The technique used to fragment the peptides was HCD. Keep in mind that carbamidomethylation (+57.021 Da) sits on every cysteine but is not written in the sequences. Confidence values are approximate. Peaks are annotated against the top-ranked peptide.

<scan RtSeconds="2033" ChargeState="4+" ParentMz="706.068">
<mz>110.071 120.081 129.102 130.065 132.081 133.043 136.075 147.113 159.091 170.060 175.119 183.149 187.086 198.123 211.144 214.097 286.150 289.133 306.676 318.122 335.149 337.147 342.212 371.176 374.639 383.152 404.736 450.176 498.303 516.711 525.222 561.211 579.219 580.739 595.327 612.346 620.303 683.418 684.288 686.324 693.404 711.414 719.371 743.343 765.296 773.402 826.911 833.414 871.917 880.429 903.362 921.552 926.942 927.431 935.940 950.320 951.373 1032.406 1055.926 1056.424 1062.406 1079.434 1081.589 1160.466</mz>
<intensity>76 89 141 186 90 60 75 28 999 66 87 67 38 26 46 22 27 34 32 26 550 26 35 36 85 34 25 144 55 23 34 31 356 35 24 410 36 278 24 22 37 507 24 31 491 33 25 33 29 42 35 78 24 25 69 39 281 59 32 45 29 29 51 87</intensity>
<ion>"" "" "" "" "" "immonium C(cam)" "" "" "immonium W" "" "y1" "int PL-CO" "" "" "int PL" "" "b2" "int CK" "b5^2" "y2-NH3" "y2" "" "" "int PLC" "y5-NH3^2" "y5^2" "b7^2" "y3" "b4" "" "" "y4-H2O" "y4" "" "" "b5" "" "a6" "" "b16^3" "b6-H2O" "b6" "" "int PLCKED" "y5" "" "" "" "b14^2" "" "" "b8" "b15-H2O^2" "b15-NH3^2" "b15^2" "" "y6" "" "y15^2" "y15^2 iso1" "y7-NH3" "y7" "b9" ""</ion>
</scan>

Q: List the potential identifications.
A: ERVLNVPLCKEDCEQWWEDCR
Confidence: high, 99%
Competing matches: none found

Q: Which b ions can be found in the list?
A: b2, b4, b5, b6, b7, b8, b9, b14, b15 and b16.